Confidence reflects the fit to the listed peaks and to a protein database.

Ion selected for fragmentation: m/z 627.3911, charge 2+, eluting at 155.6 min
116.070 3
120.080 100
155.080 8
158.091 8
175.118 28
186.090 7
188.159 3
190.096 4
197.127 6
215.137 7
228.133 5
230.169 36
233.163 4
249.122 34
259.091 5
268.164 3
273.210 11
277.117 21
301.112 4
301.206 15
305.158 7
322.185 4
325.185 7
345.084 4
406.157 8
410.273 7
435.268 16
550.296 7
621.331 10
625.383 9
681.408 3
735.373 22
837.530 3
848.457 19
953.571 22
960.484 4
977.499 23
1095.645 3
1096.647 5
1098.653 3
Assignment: [TMT6plex]-APGLGLVLER
How sure: fairly high, 90%
Competing matches: none found
Theoretical neutral mass: 1252.7706 Da | Precursor error: -2.4 ppm | Matched intensity: 26% | Backbone bonds with an ion: 4 of 9 | Residues the ladder does not order: P2-G5, L6-V7, L8-E9
Peaks accounted for:
y1-NH3: 158.091
y1: 175.118
intact tag: 230.169
a1: 273.210
b1: 301.206
b5: 625.383
b7: 837.530
y9: 953.571

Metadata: Species listed for the study: Mus musculus and Rattus norvegicus. The proteins had been digested by trypsin. Data were collected on Q Exactive HF.